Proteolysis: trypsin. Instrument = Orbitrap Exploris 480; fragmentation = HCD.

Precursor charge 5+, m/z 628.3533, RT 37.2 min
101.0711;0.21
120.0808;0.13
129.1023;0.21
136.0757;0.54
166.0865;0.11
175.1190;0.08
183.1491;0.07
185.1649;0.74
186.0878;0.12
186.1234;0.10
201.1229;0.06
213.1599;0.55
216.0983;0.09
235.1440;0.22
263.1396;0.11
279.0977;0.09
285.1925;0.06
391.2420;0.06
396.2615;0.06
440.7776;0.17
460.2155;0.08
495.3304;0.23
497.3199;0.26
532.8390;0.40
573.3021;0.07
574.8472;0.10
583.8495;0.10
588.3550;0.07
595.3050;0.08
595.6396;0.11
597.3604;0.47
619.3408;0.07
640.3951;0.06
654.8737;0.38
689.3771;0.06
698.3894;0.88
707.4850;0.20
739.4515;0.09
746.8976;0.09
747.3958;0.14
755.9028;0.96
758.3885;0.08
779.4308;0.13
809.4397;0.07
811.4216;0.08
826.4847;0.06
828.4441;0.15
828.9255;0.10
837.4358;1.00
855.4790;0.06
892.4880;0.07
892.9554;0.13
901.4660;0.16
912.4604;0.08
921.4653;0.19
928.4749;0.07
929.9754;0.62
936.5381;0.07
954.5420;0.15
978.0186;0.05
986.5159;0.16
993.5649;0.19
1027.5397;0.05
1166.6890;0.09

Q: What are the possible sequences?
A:
1. IVVGKPIPFSQLGQYDSDEAIVSHLRLR | very likely, 90%

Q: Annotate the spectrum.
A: 175.1190 -> y1, 391.2420 -> y6^2, 440.7776 -> y7^2, 497.3199 -> y8^2, 532.8390 -> y9^2, 597.3604 -> y10^2, 654.8737 -> y11^2, 698.3894 -> y12^2, 755.9028 -> y13^2, 837.4358 -> y14^2, 901.4660 -> y15^2, 929.9754 -> y16^2, 986.5159 -> y17^2, 213.1599 -> b2, 707.4850 -> b7, 1166.6890 -> b11, 583.8495 -> b11^2, 640.3951 -> b12^2, 588.3550 -> y10-H2O^2, 689.3771 -> y12-H2O^2, 746.8976 -> y13-H2O^2, 747.3958 -> y13-NH3^2, 828.9255 -> y14-NH3^2, 892.9554 -> y15-NH3^2, 921.4653 -> y16-NH3^2, 574.8472 -> b11-H2O^2, 185.1649 -> a2, 186.0878 -> int(GQ), 186.1234 -> int(GK), 216.0983 -> int(SQ), 279.0977 -> int(YD), 285.1925 -> int(VGK), 396.2615 -> int(GKPI), 573.3021 -> int(PFSQL), 101.0711 -> imm Q, 120.0808 -> imm F, 136.0757 -> imm Y

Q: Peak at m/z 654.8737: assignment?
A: That peak, m/z 654.8737, is y11^2: the last 11 residues (DEAIVSHLRLR), charge 2+.

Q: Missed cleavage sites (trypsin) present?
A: Missed cleavage count: 1; located after R26.

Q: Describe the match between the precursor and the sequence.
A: From the calculated m/z, 628.3479, an error of +8.5 ppm follows.